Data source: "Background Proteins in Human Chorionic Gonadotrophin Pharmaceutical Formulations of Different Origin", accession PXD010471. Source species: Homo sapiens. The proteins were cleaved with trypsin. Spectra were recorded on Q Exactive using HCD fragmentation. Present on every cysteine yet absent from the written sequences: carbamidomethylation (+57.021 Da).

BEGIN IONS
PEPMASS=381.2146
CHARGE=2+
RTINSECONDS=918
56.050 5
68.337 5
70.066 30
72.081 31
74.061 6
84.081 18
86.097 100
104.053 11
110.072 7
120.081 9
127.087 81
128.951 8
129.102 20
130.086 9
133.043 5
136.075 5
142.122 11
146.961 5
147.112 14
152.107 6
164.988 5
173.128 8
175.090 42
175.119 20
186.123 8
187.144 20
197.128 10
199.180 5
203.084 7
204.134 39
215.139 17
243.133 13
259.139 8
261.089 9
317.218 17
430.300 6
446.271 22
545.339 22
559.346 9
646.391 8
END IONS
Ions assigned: y1+ +R 175.12, y4+ +GTI 446.27, y5+ +V 545.34, immonium V 72.08, immonium T 74.06, immonium L/I 86.10
Ranking:
* SEVGTIR - tentative, 60%
Observed mass: 760.415 Da